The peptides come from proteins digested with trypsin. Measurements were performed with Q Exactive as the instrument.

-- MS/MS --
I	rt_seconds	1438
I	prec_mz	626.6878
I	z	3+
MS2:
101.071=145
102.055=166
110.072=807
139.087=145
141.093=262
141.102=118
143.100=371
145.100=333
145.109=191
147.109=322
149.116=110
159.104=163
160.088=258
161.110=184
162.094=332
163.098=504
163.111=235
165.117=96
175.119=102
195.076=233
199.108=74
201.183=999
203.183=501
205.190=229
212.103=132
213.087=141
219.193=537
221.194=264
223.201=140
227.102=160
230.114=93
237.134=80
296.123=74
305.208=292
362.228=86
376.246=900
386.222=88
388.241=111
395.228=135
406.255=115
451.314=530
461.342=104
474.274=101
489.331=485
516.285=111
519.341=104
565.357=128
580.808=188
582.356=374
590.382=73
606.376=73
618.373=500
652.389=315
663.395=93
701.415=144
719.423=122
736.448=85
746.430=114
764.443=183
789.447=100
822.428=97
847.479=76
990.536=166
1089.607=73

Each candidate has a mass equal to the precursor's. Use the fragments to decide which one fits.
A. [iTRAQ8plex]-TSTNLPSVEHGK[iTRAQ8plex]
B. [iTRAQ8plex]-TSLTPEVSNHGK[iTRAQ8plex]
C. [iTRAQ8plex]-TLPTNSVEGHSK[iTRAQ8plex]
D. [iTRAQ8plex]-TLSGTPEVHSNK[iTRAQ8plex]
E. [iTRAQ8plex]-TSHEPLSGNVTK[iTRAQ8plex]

D
b and y ions with a match: 2 for A, 3 for B, 3 for C, 12 for D and 2 for E.

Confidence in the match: very high, 99%
Annotated peaks: {"102.055": "E immonium", "110.072": "H immonium", "305.208": "tag ion", "386.222": "y4-H2O(2+)", "395.228": "y4(2+)", "406.255": "b1", "451.314": "y1", "519.341": "b2", "565.357": "y2", "606.376": "b3", "652.389": "y3", "663.395": "b4", "736.448": "a5", "746.430": "b5-H2O", "764.443": "b5", "789.447": "y4", "990.536": "b7", "1089.607": "b8"}